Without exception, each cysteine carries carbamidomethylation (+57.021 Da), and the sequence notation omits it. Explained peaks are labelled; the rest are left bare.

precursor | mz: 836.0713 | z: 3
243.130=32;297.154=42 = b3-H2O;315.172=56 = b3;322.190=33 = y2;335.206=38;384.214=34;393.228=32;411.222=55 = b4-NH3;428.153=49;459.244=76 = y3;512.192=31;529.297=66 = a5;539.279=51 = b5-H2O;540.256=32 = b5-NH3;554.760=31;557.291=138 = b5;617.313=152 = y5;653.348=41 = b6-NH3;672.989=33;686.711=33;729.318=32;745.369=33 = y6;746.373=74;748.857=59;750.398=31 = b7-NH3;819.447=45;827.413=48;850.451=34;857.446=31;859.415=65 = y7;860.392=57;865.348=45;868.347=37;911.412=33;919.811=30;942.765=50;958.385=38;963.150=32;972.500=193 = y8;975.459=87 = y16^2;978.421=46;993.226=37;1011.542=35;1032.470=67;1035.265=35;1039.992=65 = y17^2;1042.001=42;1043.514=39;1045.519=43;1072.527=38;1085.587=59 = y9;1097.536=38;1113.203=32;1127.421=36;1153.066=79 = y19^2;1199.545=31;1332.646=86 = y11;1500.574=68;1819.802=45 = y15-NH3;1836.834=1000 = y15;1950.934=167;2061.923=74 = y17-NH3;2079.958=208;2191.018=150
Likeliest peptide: NSLIELPEDYSCLLNQASHFR - 99%
Modified residues: only the fixed ones | Formula: C109H168N30O36S | Theoretical neutral mass: 2505.1958 Da | Intensity explained: 55% | Backbone bonds with an ion: 13 of 20 | Protein match: E3 ubiquitin-protein ligase UBR1 (Ubr1, O70481) | Residues: 1600-1620 | Species: Mus musculus | Observed mass: 2505.192 Da

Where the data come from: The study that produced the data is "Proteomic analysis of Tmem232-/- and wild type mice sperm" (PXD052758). The sample was taken from Mus musculus. Experimental condition: material: sperm from caudal epididymis; time: 8 weeks old; multiplexed genotypes: Tmem232 knockout and wild type. Proteolysis: trypsin. Tandem mass spectra were obtained on timsTOF Pro. Peaks come from MaxQuant's processed lists, in which most multiply charged fragments are given as 1+.